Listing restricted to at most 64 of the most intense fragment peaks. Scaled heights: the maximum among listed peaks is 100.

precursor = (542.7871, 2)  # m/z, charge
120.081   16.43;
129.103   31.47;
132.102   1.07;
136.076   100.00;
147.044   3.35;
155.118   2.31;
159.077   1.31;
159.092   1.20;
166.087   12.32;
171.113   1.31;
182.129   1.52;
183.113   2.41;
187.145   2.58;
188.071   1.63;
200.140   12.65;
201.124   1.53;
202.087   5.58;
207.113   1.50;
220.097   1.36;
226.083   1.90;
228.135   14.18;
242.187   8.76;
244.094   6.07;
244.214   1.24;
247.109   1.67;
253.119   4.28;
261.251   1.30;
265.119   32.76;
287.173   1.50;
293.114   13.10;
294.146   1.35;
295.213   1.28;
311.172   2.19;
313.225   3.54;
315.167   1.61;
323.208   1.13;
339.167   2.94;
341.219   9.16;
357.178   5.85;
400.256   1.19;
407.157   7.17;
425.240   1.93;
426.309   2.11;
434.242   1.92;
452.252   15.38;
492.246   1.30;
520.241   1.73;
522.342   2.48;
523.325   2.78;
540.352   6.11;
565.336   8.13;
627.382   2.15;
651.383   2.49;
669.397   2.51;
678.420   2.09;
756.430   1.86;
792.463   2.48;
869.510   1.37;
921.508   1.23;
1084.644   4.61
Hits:
1. YENLLKASF - high, 99%
PTMs: none | Molecular formula: C51H77N11O15 | Theoretical neutral mass: 1083.5601 Da | Matched intensity: 75% | Backbone bonds with an ion: 7 of 8 | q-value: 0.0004 | Protein's organism: Homo sapiens | Observed mass: 1083.560 Da | Residues whose order the peaks leave open: K6-A7
Peaks accounted for:
mz,ion
166.087,y1
253.119,y2
452.252,y4
565.336,y5
678.420,y6
792.463,y7
921.508,y8
293.114,b2
407.157,b3
520.241,b4
434.242,y4-18
265.119,a2
492.246,a4
159.077,int AS
200.140,int KA
226.083,int EN-18
228.135,int NL
242.187,int LK
244.094,int EN
287.173,int KAS
313.225,int LKA
339.167,int ENL-18
341.219,int NLL
357.178,int ENL
400.256,int LKAS
426.309,int LLKA
120.081,imm F
136.076,imm Y

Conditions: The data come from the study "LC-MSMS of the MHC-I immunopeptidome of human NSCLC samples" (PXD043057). This one is from Homo sapiens. Sample conditions: material: lung tumor tissue; clinical group: non-small cell lung carcinoma; extract: MHC class I immunoprecipitation (W6/32), eluted peptides. Sample preparation did not include digestion with a protease. Tandem mass spectra were obtained on orbitrap.